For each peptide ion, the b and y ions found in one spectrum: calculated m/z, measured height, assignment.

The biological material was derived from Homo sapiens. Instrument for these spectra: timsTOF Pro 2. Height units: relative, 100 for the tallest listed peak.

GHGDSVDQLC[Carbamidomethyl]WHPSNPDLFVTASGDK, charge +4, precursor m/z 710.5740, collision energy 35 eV
252.11, 7 [b3];
262.14, 13 [y2];
319.16, 15 [y3];
334.64, 16 [b7++];
339.18, 14 [y7++];
367.14, 14 [b4];
398.66, 8 [b8++];
406.19, 16 [y4];
412.71, 17 [y8++];
454.17, 7 [b5];
455.21, 22 [b9++];
477.23, 50 [y5];
535.22, 3 [b10++];
553.24, 34 [b6];
575.29, 14 [y11++];
578.28, 77 [y6];
668.26, 21 [b7];
677.35, 100 [y7];
696.79, 11 [b12++];
745.32, 10 [b13++];
792.89, 13 [y15++];
796.32, 12 [b8];
824.41, 23 [y8];
845.85, 29 [b15++];
894.38, 19 [b16++];
909.41, 3 [b9];
937.50, 3 [y9];
951.89, 62 [b17++];
1008.44, 19 [b18++];
1052.53, 22 [y10];
1069.44, 7 [b10];
1081.97, 7 [b19++]

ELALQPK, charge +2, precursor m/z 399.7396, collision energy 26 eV
244.17, 53 [y2];
372.22, 40 [y3];
485.31, 22 [y4];
556.35, 100 [y5];
669.43, 38 [y6]

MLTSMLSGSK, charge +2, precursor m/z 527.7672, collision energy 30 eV
245.13, 9 [b2];
291.17, 3 [y3];
346.18, 8 [b3];
378.20, 40 [y4];
433.21, 17 [b4];
491.28, 27 [y5];
622.32, 34 [y6];
709.35, 35 [y7];
810.40, 100 [y8];
821.39, 7 [b8];
923.49, 9 [y9]